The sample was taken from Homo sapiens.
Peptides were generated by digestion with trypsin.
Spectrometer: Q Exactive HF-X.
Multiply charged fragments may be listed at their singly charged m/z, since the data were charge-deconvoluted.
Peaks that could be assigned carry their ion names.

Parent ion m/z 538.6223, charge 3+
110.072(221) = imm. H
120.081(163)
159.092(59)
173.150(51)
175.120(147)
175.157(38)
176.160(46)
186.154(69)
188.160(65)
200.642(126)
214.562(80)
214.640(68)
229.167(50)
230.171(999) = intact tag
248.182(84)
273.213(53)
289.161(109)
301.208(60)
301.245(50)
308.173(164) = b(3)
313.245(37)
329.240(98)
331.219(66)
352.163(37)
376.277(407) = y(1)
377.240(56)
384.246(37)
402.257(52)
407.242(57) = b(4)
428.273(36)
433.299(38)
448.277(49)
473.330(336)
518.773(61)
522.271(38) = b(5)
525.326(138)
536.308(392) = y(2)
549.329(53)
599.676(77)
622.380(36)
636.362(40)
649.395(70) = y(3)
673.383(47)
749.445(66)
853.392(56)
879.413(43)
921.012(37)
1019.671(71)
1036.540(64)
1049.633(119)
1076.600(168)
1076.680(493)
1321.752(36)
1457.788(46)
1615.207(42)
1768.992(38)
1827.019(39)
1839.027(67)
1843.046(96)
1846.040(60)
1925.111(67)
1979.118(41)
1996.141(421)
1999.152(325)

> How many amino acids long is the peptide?
Its length is 12 residues.

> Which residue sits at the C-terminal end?
Lysine, K.

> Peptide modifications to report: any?
Yes. Modification entry: carbamidomethylation on C11 and a TMT 6/10/11-plex tag on K12.

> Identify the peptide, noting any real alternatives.
1. GIHVDQSDLLC(cam)K(tmt) - high

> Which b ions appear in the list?
b3, b4 and b5.

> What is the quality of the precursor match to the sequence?
Expected m/z 538.6221; deviation +0.3 ppm.

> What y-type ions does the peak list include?
y1, y2 and y3.